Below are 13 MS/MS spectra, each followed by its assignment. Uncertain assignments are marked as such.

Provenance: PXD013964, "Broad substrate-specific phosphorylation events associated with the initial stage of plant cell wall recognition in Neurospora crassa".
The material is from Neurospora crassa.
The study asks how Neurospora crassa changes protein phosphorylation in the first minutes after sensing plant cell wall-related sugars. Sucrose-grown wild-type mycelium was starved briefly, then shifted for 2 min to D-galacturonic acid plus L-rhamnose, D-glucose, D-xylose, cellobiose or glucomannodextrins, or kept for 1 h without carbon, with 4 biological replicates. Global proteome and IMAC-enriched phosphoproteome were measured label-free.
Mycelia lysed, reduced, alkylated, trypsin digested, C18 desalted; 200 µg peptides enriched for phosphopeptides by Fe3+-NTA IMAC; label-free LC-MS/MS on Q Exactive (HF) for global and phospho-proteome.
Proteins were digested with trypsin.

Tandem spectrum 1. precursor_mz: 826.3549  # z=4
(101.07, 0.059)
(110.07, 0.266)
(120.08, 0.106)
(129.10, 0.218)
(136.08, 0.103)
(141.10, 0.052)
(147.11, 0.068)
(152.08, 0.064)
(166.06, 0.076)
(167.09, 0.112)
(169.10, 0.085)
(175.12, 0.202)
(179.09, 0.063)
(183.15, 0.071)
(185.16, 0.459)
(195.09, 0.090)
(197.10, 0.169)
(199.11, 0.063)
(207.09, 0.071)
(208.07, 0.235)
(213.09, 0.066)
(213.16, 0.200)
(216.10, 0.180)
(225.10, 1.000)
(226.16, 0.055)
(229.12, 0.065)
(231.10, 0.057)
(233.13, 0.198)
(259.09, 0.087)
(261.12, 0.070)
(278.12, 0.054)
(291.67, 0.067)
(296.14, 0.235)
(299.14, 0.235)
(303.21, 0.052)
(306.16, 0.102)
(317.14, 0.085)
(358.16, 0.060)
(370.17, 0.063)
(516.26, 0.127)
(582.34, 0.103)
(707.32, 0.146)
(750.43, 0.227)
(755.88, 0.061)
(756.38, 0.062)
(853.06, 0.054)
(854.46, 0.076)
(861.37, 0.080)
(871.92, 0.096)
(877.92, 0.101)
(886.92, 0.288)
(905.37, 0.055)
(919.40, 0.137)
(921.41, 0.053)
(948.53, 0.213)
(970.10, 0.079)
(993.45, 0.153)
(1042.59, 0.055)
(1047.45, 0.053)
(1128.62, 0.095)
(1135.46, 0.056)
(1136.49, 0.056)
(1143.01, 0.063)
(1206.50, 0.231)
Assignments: no ion series assigned
ID: none found
Measured neutral mass: 3301.390 Da

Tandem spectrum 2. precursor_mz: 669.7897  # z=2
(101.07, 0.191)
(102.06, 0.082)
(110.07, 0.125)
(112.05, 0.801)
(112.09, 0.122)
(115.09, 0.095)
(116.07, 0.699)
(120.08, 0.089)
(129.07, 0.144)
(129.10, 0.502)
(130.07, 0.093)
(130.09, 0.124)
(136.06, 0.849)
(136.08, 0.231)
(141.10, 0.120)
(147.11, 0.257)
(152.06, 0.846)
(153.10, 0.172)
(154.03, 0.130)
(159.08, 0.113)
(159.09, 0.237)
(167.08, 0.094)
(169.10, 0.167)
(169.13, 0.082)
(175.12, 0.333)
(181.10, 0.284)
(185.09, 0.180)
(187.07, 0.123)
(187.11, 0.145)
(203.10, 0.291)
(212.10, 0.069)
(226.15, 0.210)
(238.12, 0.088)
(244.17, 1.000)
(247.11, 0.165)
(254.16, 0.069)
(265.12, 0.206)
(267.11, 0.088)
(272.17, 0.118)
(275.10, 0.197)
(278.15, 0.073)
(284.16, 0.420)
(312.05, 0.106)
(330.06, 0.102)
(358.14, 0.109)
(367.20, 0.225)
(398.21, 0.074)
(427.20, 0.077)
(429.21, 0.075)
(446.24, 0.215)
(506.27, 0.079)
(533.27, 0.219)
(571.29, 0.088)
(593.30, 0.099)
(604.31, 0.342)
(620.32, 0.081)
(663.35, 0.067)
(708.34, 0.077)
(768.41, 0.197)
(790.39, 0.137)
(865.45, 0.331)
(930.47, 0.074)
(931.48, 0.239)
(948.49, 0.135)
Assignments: y1+ (116.07) | y2+ (203.10) | y7+ (768.41) | y8+ (865.45) | y2-H2O+ (185.09) | y9-H3PO4+ (948.49) | b2-H2O+ (275.10) | a1+ (102.06) | a2+ (265.12) | imm Q (101.07) | imm R-NH3 (112.09) | imm Y (136.08)
ID: EYT[Phospho]PPRPSQSP
Confidence: 85%
Could also be: none in contention
Modified residues: phosphorylation on T3
Calculated monoisotopic mass: 1337.5653 Da
Intensity explained: 21%
Cleavages seen: 4 of 10
Protein's organism: Neurospora crassa
Measured neutral mass: 1337.565 Da
Order taken from the database: E1-T3, P5-Q9

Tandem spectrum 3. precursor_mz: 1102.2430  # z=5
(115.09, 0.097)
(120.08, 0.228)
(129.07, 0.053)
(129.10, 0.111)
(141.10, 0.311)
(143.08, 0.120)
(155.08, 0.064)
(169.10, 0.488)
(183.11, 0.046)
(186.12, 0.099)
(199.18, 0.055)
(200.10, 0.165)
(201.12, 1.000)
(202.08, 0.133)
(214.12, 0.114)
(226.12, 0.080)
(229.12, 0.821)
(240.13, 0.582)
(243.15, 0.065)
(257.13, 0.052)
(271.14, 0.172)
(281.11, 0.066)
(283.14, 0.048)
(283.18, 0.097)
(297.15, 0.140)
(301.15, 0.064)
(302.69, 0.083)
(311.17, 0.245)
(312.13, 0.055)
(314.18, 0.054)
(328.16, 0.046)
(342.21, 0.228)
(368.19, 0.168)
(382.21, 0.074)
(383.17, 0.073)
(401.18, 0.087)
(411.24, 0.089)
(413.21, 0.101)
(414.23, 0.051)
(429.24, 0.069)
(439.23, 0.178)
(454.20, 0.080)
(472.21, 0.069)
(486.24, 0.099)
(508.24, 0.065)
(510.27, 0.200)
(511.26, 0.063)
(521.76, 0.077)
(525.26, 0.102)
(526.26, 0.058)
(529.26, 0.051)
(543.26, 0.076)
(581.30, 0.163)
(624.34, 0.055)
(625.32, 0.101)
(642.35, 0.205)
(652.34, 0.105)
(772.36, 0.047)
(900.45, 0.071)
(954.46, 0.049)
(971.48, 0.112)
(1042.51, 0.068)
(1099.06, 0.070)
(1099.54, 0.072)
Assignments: no ion series assigned
ID: unidentified
Measured neutral mass: 5506.179 Da

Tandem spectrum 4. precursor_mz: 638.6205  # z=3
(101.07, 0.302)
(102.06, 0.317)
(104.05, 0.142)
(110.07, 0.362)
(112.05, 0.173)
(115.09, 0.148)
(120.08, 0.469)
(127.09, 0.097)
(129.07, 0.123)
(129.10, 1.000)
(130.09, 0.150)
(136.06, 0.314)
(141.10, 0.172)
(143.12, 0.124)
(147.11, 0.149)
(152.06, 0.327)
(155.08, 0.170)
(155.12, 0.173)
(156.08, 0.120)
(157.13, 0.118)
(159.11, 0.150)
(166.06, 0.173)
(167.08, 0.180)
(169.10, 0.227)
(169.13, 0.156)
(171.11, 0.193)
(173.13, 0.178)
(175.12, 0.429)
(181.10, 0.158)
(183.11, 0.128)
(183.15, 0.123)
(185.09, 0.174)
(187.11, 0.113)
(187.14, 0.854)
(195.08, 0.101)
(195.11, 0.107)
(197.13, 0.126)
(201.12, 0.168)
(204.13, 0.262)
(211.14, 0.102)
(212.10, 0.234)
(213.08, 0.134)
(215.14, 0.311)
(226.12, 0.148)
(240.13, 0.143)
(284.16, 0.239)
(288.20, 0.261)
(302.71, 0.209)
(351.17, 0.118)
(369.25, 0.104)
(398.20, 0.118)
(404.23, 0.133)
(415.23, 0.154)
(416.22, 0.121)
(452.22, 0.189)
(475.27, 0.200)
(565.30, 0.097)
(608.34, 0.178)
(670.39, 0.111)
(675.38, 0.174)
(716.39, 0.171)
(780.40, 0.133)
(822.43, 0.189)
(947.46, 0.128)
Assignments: no ion series assigned
ID: not identified
Measured neutral mass: 1912.840 Da

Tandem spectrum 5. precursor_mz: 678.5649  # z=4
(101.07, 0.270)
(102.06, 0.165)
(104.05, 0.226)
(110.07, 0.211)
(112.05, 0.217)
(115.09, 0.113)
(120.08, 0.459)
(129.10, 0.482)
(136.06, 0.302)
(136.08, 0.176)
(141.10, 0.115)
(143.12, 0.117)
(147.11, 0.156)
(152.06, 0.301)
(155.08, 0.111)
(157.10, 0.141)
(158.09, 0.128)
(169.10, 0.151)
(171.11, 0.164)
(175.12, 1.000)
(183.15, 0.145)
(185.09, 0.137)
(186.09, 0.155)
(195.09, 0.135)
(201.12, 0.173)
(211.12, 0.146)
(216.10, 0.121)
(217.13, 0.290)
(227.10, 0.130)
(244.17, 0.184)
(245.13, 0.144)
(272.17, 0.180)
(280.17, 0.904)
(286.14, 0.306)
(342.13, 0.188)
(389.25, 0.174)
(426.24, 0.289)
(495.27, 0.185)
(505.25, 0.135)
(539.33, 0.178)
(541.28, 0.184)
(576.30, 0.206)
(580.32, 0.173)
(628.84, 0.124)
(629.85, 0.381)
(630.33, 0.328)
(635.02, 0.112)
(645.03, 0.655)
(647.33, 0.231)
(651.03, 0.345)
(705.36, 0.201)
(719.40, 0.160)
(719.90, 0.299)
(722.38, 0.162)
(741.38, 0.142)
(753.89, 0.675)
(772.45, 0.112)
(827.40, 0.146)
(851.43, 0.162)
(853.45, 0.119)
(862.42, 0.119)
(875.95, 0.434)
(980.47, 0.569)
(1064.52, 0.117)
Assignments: no ion series assigned
ID: unidentified
Measured neutral mass: 2710.230 Da

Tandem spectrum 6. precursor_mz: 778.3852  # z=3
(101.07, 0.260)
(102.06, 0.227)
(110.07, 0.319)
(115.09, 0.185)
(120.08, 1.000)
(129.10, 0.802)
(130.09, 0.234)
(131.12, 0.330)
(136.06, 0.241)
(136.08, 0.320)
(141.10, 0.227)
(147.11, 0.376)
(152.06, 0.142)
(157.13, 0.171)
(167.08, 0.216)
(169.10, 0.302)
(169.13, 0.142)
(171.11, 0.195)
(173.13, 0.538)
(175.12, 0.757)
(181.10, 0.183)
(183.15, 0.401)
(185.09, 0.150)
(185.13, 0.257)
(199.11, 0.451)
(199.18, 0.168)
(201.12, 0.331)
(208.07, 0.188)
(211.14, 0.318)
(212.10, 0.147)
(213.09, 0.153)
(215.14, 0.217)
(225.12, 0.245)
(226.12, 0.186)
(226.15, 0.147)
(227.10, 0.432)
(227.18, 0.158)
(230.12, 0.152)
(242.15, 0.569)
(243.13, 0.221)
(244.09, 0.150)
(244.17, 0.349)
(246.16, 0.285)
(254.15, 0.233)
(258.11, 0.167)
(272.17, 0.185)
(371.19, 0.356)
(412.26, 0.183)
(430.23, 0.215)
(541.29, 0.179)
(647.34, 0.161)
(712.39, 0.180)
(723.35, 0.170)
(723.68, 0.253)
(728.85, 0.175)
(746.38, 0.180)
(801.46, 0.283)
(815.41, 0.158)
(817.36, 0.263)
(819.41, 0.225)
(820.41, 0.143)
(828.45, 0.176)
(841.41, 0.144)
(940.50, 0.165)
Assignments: no ion series assigned
ID: unassigned
Measured neutral mass: 2332.134 Da

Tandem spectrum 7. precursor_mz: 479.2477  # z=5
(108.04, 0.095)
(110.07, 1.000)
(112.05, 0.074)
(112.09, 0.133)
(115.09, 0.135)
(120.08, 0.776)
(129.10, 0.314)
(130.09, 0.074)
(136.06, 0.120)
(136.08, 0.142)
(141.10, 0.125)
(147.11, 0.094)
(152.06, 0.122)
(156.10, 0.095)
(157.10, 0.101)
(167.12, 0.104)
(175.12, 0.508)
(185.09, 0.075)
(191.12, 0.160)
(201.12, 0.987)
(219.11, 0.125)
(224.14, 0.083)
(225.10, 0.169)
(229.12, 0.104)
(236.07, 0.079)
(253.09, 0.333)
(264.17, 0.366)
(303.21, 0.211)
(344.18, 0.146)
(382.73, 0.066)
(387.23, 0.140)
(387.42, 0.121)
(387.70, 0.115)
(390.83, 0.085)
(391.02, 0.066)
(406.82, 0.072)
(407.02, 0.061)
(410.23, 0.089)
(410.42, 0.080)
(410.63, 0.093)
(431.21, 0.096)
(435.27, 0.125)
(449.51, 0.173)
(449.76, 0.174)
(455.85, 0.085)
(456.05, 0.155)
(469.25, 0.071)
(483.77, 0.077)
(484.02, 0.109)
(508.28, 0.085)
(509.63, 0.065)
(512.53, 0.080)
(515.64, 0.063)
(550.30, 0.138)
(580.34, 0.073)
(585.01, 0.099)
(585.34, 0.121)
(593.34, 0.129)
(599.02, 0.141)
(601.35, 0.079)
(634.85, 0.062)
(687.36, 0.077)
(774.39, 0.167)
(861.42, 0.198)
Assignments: no ion series assigned
ID: unassigned
Measured neutral mass: 2391.202 Da

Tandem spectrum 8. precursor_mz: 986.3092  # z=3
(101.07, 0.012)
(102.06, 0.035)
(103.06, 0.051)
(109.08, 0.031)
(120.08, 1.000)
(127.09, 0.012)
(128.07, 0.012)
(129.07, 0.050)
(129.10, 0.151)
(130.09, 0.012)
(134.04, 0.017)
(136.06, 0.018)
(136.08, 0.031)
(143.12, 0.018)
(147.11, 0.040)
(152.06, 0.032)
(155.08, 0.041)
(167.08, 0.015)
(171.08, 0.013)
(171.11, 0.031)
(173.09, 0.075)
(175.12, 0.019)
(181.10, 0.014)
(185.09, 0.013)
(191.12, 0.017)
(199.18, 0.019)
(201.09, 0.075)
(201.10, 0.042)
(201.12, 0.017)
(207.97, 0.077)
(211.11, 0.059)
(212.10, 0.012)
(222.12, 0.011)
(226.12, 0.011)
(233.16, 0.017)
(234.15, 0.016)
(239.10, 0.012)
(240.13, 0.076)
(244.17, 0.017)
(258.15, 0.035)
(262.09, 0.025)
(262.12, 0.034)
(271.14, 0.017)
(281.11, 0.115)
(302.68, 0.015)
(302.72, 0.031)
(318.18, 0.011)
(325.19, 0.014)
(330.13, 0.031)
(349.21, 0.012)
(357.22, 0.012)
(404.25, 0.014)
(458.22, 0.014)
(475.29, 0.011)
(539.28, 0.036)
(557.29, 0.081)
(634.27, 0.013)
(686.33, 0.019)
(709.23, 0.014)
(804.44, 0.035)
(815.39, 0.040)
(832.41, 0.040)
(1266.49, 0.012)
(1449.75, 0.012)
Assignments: no ion series assigned
ID: unassigned
Measured neutral mass: 2955.906 Da

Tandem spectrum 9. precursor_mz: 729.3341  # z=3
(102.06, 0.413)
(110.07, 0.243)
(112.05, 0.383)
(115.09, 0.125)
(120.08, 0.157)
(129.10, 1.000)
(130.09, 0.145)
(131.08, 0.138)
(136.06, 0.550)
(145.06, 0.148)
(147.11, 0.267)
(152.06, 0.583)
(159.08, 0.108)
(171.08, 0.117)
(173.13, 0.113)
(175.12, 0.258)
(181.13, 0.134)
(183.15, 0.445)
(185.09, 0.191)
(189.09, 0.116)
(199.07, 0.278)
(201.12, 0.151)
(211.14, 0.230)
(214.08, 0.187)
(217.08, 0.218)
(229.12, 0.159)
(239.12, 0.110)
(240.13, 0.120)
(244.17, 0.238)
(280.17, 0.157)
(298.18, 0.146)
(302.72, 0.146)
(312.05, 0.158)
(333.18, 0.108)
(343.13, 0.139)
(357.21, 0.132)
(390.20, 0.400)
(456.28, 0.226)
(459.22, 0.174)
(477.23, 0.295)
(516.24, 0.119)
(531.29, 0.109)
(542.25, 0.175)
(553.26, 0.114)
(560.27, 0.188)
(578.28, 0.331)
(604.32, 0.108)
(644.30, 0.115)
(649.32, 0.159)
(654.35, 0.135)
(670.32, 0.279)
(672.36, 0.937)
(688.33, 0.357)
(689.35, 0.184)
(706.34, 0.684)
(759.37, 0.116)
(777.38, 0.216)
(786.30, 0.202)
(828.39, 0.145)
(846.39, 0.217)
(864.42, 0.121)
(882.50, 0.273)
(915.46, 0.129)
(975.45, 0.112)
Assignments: y1+ (147.11) | y3+ (333.18) | y4+ (390.20) | y5+ (477.23) | y6+ (578.28) | y7+ (649.32) | y8+ (706.34) | y9+ (777.38) | y10+ (864.42) | b3+ (357.21) | b4+ (456.28) | b6+ (672.36) | b8+ (882.50) | y1-H2O+ (129.10) | y1-NH3+ (130.09) | y5-H2O+ (459.22) | y6-H2O+ (560.27) | y8-H2O+ (688.33) | y9-H2O+ (759.37) | y10-H2O+ (846.39) | y11-H2O+ (975.45) | b2-NH3+ (211.14) | b6-H2O+ (654.35) | b9-H2O++ (516.24) | internal SA-CO (131.08) | internal GS (145.06) | internal SA (159.08) | internal TS-H2O (171.08) | internal TS (189.09) | internal SE-H2O (199.07) | internal VE-CO (201.12) | internal SE (217.08) | internal VE (229.12) | imm E (102.06)
ID: KVEVSEPLS[Phospho]GSESAGATSGGEK
Confidence: 40%
Could also be: KVEVSEPLSGS[Phospho]ESAGATSGGEK (prob. 40%); KVEVSEPLSGSES[Phospho]AGATSGGEK (prob. 15%)
Protein's organism: Neurospora crassa
Measured neutral mass: 2184.980 Da

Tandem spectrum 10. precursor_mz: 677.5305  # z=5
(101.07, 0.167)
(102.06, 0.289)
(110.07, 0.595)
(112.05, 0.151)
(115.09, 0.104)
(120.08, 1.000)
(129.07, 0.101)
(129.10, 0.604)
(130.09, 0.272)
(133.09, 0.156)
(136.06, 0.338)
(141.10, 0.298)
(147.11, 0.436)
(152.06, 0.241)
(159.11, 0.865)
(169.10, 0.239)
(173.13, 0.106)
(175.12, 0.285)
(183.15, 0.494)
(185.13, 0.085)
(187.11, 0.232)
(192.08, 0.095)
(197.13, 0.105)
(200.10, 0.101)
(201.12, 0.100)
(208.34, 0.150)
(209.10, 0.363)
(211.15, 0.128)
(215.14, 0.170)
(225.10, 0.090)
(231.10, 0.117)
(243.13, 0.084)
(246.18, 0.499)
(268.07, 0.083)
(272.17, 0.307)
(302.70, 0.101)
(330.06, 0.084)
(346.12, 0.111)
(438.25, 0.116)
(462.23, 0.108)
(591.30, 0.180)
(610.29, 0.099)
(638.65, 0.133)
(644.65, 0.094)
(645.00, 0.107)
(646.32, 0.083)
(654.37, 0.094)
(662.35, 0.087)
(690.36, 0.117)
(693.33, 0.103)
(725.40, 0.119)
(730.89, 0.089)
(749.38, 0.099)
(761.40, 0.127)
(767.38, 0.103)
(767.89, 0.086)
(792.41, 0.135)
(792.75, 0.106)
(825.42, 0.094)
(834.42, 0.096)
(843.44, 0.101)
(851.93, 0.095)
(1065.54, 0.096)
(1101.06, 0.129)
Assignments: y1+ (147.11) | y2+ (246.18) | y5+ (591.30) | y6+ (690.36) | y7+ (761.40) | b2+ (187.11) | b6+ (610.29) | y1-H2O+ (129.10) | y1-NH3+ (130.09) | b2-H2O+ (169.10) | b7-H3PO4+ (693.33) | a2+ (159.11) | internal TED (346.12) | imm Q (101.07) | imm E (102.06) | imm H (110.07)
ID: SVAHSQT[Phospho]EAGSLIAERPRPESNPQAVTEDVK
Confidence: 35%
Could also be: SVAHSQTEAGS[Phospho]LIAERPRPESNPQAVTEDVK (prob. 30%); SVAHSQTEAGSLIAERPRPES[Phospho]NPQAVTEDVK (prob. 15%); SVAHS[Phospho]QTEAGSLIAERPRPESNPQAVTEDVK (prob. 5%)
Protein's organism: Neurospora crassa
Measured neutral mass: 3382.616 Da

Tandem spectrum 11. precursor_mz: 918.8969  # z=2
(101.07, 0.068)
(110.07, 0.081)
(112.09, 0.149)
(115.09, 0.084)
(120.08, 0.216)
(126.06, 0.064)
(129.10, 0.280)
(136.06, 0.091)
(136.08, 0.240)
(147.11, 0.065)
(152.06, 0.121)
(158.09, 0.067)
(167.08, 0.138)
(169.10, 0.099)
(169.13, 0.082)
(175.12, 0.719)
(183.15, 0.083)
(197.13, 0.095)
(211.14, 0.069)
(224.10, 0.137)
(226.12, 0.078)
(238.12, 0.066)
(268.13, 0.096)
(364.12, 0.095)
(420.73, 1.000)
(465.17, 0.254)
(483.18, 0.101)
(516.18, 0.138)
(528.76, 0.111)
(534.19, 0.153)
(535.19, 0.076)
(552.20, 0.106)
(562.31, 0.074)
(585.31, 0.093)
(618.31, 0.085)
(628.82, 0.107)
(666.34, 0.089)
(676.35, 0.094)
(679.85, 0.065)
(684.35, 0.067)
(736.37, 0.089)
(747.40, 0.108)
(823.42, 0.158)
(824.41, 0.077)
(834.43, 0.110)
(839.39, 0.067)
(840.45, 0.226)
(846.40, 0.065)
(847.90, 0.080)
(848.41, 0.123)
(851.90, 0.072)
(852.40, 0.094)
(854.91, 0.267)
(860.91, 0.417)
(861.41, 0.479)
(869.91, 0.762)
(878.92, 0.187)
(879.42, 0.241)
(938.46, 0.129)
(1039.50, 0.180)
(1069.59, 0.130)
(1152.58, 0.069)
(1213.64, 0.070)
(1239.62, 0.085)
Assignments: y1+ (175.12) | y6+ (840.45) | y8++ (528.76) | y9++ (585.31) | y10++ (628.82) | y12++ (736.37) | y1-NH3+ (158.09) | y4-NH3+ (562.31) | y5-NH3+ (676.35) | y6-NH3+ (823.42) | y7-NH3+ (938.46) | y8-NH3+ (1039.50) | y9-NH3+ (1152.58) | y10-NH3+ (1239.62) | b5-H3PO4+ (483.18) | precursor-H3PO4++ (869.91) | imm Q (101.07) | imm R-NH3 (112.09) | imm F (120.08)
ID: [Gln->pyro-Glu]-QSS[Phospho]NTSLTDFNTFRR
Confidence: 50%
Could also be: [Gln->pyro-Glu]-QS[Phospho]SNTSLTDFNTFRR (prob. 35%); [Gln->pyro-Glu]-QSSNT[Phospho]SLTDFNTFRR (prob. 5%)
Protein's organism: Neurospora crassa
Measured neutral mass: 1835.779 Da

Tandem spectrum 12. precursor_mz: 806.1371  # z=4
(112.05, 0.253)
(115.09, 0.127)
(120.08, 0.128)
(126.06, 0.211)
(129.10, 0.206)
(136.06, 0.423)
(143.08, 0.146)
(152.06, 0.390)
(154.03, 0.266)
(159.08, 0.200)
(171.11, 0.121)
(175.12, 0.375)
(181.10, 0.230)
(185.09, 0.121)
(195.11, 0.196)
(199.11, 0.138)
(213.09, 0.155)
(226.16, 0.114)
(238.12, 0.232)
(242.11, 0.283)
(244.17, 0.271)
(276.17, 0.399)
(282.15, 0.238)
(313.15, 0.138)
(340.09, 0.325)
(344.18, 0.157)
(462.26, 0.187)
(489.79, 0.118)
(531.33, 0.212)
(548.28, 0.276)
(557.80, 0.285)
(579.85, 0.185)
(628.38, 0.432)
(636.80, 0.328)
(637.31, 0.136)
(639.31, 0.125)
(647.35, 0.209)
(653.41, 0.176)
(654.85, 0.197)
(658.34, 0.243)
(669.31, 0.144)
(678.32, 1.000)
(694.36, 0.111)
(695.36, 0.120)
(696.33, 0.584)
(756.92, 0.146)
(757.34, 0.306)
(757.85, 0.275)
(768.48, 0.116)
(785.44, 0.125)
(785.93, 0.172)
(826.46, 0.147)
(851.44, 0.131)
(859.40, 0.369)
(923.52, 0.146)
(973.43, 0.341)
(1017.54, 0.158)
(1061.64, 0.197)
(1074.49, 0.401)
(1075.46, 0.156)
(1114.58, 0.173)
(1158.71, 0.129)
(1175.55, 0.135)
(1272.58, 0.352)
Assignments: y1+ (175.12) | y5+ (548.28) | y6+ (647.35) | y10+ (1017.54) | y11+ (1114.58) | y11++ (557.80) | y13++ (654.85) | b2+ (143.08) | b4-H2O+ (313.15) | a2+ (115.09)
ID: AASTST[Phospho]PPPQQMSARPPQPPPPTTAVSASQR
Confidence: 20%
Could also be: AASTSTPPPQQMS[Phospho]ARPPQPPPPTTAVSASQR (prob. 10%); AAS[Phospho]TSTPPPQQMSARPPQPPPPTTAVSASQR (prob. 10%); AASTS[Phospho]TPPPQQMSARPPQPPPPTTAVSASQR (prob. 5%)
Measured neutral mass: 3220.519 Da

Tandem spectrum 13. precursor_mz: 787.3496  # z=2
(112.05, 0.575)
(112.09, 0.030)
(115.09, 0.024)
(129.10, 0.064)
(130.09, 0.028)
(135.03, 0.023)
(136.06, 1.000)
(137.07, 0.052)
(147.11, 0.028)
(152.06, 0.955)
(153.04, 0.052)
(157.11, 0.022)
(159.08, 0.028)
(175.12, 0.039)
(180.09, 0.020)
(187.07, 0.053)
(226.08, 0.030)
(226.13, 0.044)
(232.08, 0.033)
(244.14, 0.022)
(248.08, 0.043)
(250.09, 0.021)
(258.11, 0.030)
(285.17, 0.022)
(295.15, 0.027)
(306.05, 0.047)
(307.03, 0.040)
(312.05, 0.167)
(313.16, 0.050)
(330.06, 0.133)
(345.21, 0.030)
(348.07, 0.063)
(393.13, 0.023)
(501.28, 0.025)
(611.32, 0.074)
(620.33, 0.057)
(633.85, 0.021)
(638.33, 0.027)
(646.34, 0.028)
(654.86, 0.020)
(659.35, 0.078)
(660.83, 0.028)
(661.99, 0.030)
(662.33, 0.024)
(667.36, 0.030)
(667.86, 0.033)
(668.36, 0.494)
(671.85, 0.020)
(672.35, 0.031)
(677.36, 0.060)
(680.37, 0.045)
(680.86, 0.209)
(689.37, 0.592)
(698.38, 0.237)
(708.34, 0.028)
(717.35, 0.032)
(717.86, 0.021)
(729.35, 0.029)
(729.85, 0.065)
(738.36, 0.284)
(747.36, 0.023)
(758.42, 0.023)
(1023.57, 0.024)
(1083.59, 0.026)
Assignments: y1+ (175.12) | y5+ (501.28) | y7+ (758.42) | y10+ (1083.59) | y1-H2O+ (157.11) | y3-H2O+ (285.17) | y12-H3PO4++ (654.86) | b2-H3PO4+ (226.13) | b3-H3PO4+ (393.13) | precursor-H3PO4++ (738.36) | imm R-NH3 (112.09)
ID: S[Phospho]RS[Phospho]PVETRPTAGR
Confidence: 70%
Could also be: SRS[Phospho]PVET[Phospho]RPTAGR (prob. 10%); S[Phospho]RSPVET[Phospho]RPTAGR (prob. 5%)
Protein's organism: Neurospora crassa
Measured neutral mass: 1572.685 Da